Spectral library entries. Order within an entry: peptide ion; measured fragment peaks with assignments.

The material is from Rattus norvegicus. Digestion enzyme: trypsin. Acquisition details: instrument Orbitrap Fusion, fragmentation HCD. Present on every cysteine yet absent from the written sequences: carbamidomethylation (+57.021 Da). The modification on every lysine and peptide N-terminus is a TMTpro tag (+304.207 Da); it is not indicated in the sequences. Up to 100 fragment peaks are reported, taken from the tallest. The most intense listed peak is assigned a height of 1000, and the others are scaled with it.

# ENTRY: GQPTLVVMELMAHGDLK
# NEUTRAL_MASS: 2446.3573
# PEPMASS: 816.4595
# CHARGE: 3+
ProductMz  Rel. Int.  Ion
120.081  55
136.076  82
147.076  93
159.092  264
173.500  421
175.119  51
179.081  96
181.097  85
181.108  57
195.088  92
203.121  54
209.103  111
215.139  48
230.170  276
231.116  59
232.176  46
233.180  118
243.134  42
261.090  177
305.214  192  whole tag
310.114  96  internal HGD
310.140  154
312.191  48  internal PTL
321.698  61
330.703  57
335.696  418
342.202  51
344.701  170
348.256  60
360.159  142  internal VME
362.236  193  b1
374.174  69  internal MEL
381.151  64  internal AHGD
388.288  126
392.238  888
401.243  276
407.740  66
411.260  64  internal PTLV
413.735  52
418.299  50
423.199  48  internal HGDL
437.259  348  y5(2+)
449.259  142
449.760  196
450.777  1000
451.320  592  y1
455.260  65
458.264  91
458.766  146
462.299  166  a2
472.777  78  y6(2+)
490.294  635  b2
500.311  660
510.328  50  internal PTLVV
513.763  41
514.806  75
515.307  88
564.404  499  y2
565.832  128
594.841  53  y8(2+)
614.384  65
618.353  189
624.368  43
630.353  72
660.400  44  a4
670.385  234  b4-H2O
679.431  207  y3
688.394  271  b4
731.437  54
732.441  66
736.452  715  y4
771.415  58
773.484  41  a5
783.469  47  b5-H2O
801.478  597  b5
826.462  123
840.442  407
872.553  53  a6
873.511  412  y5
900.547  589  b6
914.496  48
915.520  74
942.987  79
944.547  208  y6
999.615  305  b7
1026.521  239
1042.554  41
1075.588  118  y7
1130.656  76  b8
1139.604  63
1144.119  53
1146.627  59
1188.671  62  y8
1210.641  59
1259.700  105  b9
1372.783  40  b10
1373.788  70
1448.757  68  y10
1504.825  53
1547.817  47  y11
How sure: 99%

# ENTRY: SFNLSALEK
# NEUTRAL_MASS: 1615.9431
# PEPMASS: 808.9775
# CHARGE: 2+
ProductMz  Rel. Int.  Ion
120.081  64  immonium F
136.076  60
159.092  33
173.150  45
173.500  247
175.119  49
175.156  27
176.160  38
178.166  70
179.170  73
200.139  30  internal NL-CO
225.098  33
228.134  46  internal NL
230.170  720
232.177  189
233.180  332
248.194  50
250.201  28
262.118  62  internal FN
295.038  27
304.231  31
305.214  541  whole tag
323.226  59
348.257  57
364.251  116  a1
368.192  45
374.236  64  y4-NH3(2+)
388.288  211
392.246  680  b1
404.282  36
418.299  37
424.288  36
444.223  30
450.316  40
451.320  1000  y1
452.283  70
483.614  35
486.336  30
488.250  27
491.294  74
493.310  36
511.320  150  a2
521.303  69  b2-H2O
539.315  313  b2
548.372  206
556.340  35
562.352  90  y2-H2O
580.363  577  y2
584.327  36
599.588  27
604.377  41
605.381  71
608.335  27
622.355  33
624.331  163
625.363  101  a3
653.358  864  b3
691.378  34
693.447  456  y3
726.359  29
738.447  270  a4
755.433  46
764.483  318  y4
765.439  30
766.442  576  b4
799.973  55  p-H2O(2+)
800.467  174  p-NH3(2+)
825.480  69  a5
833.505  82  y5-H2O
835.464  145  b5-H2O
845.539  35
851.516  485  y5
853.474  512  b5
896.517  90  a6
898.448  37
906.500  251  b6-H2O
924.511  574  b6
964.599  195  y6
1009.600  61  a7
1037.596  384  b7
1041.571  27
1078.642  93  y7
1157.456  32
1166.638  333  b8
1178.567  54
1184.651  63
1225.714  96  y8
1227.636  37
1312.744  135
1385.776  53
1387.791  43
1438.802  69
1442.809  44
1444.813  87
1455.813  173
1456.814  531
1459.826  264
1460.828  339
1461.833  378
1487.831  30
How sure: 99%

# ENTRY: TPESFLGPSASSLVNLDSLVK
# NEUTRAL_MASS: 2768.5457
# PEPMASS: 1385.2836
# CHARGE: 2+
ProductMz  Rel. Int.  Ion
123.889  49
124.887  65
125.749  56
138.783  82
173.500  990
174.845  70
175.191  69
178.507  68
188.775  82
207.903  89
227.103  121
230.170  170
232.176  75
233.180  129
248.194  112
298.177  108
305.214  634  whole tag
323.475  74
327.168  97
333.507  84
345.121  78
359.315  86
362.236  122
374.952  91
376.287  104
388.288  142
404.283  201
406.262  830  b1
418.298  120
420.241  94
434.257  124
451.320  1000  y1
459.898  86
465.093  87
466.267  100
478.265  91
533.325  348
548.373  123
550.388  253  y2
554.201  84
618.413  103
632.358  122  b3
646.410  391
657.323  106
669.395  84
708.393  112
717.486  91
719.389  212  b4
745.478  415
750.506  143  y4
817.453  90
838.468  122  a5
844.372  100
849.446  160
865.173  89
865.531  192  y5
866.459  161  b5
979.538  179  b6
1038.566  97
1092.657  98  y7
1093.659  110  y7 iso1
1121.125  103
1206.161  92
1246.927  111
1429.037  125
1595.626  114
1779.092  95
1844.637  99
1982.805  118
How sure: 99%

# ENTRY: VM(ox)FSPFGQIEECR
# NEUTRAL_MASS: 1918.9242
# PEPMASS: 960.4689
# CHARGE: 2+
ProductMz  Rel. Int.  Ion
120.081  37  immonium F
136.076  35
158.092  49  y1-NH3
173.150  24
173.499  295
175.119  196  y1
179.170  38
217.133  33
230.170  261
232.177  62
233.180  76
245.095  49
245.128  34
251.203  25
276.216  43
304.230  24
305.214  352  whole tag
318.123  39  y2-NH3
319.176  48
322.241  24
323.225  32
335.149  304  y2
359.214  29
375.284  24
376.288  613  a1
388.288  29
399.151  60
404.282  723  b1
418.298  33
429.155  27
430.208  92  internal PFGQ
440.282  57
443.330  26
451.319  169
464.192  143  y3
468.276  52
487.319  148  b2-CH4SO
517.240  25
517.366  129
548.372  29
551.318  74  b2
580.377  89
593.234  52  y4
606.393  26
607.397  28
630.450  98
634.387  78  b3-CH4SO
670.391  30  a3
693.426  23
698.386  35  b3
706.318  49  y5
717.420  36
717.483  46
721.420  132  b4-CH4SO
748.911  23
770.509  60
785.418  77  b4
788.519  79
831.460  37
891.399  79  y7
895.449  30
919.964  29
928.468  82  p-CH4SO(2+)
928.970  1000
953.457  39
966.539  35
987.553  49
1030.541  23
1038.465  33  y8
1070.594  44
1118.496  50  y9-NH3
1124.628  25
1133.502  52
1135.517  167  y9
1136.521  290
1143.601  36
1151.626  28
1186.665  38
1190.532  34
1222.551  60  y10
1223.551  120
1231.517  27
1257.705  39
1352.598  32  y11-NH3
1369.612  28  y11
1370.620  139
1396.587  25
1452.656  66  y12-CH4SO
1453.657  276
1552.727  57
1627.769  50
1678.770  54
1682.777  47
1695.802  111
1696.797  226
1698.807  147
1699.805  267
1701.813  298
1763.805  23
1766.814  46
How sure: 99%

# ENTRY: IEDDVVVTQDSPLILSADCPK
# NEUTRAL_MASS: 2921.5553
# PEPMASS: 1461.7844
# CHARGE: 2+
ProductMz  Rel. Int.  Ion
123.447  54
124.675  56
125.280  56
125.295  60
136.076  63
138.055  250
151.086  62
160.825  67
166.139  72
167.034  61
168.065  61
173.150  86
173.499  1000
175.119  151
198.780  67
204.087  144
230.170  285
233.180  193
244.172  75
258.558  76
295.491  91
305.214  352  whole tag
335.836  87
366.139  132
388.848  91
390.303  207  a1
404.282  110
418.299  554  b1
445.121  78
451.320  428  y1
469.222  75
482.766  80
516.331  87
548.373  957  y2
595.426  82
662.368  167  b3
708.403  482  y3
777.395  598  b4
823.430  193  y4
848.467  115  a5
849.538  96
876.463  518  b5
893.467  112
894.466  132  y5
975.531  610  b6
981.498  280  y6
1074.599  215  b7
1075.904  90
1094.581  201  y7
1105.635  227
1161.477  86
1259.021  91
1279.911  102
1418.724  98  b10
1447.972  97
1512.628  90
1528.778  83
1529.000  93
1616.023  93
1987.488  93
How sure: 99%

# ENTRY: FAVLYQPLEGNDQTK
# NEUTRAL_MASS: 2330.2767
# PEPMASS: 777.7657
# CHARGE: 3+
ProductMz  Rel. Int.  Ion
120.081  26  immonium F
136.076  691  immonium Y
169.061  20
172.072  21  internal GN
173.498  67
173.503  39
175.119  31
181.097  74
183.149  446  internal PL-CO
197.128  26
211.144  272  internal PL
213.087  29
215.139  18  internal LE-CO
229.118  24
230.170  107
231.098  26
232.177  26
233.180  52
243.134  52  internal LE
244.093  23  internal DQ
249.160  69  internal LY-CO
274.690  82
277.155  28  internal LY
283.104  41
287.099  21  internal GND
292.129  139  internal YQ
294.181  21
305.214  167  whole tag
310.213  26
314.685  47
322.176  23  internal PLE-H2O
323.225  36
325.187  94
331.711  40  y3-H2O(2+)
340.187  171  internal PLE
356.145  65
368.240  41
380.120  22
381.104  21
388.288  95
397.208  38  internal PLEG
398.131  46
401.709  36
404.283  23
405.213  20  internal LYQ
416.142  25  internal EGND
424.288  61  a1
436.780  27
450.273  27
450.317  23
451.320  517  y1
452.283  254  b1
461.305  19
493.204  34
495.325  43  a2
499.769  95
523.320  490  b2
534.357  24  y2-H2O
547.370  43
548.373  394
552.368  343  y2
564.291  25
594.394  97  a3
622.388  1000  b3
626.279  42  internal PLEGND
645.389  25
653.352  41  y9(2+)
662.416  110  y3-H2O
663.400  111  y3-NH3
673.384  26
680.426  161  y3
689.326  22
693.320  21
707.478  54  a4
721.315  73
735.473  895  b4
786.469  22
795.453  72  y4
802.410  30
870.541  56  a5
872.552  39
898.536  243  b5
909.497  38  y5
915.562  75
917.437  52
949.491  23  y6-NH3
966.518  137  y6
998.531  23
998.599  28  a6
1026.595  196  b6
1030.521  86
1077.547  24  y7-H2O
1078.542  30  y7-NH3
1095.560  68  y7
1143.604  48
1226.641  43
1305.697  62  y9
1355.685  20
1373.695  36
1444.732  55
How sure: 99%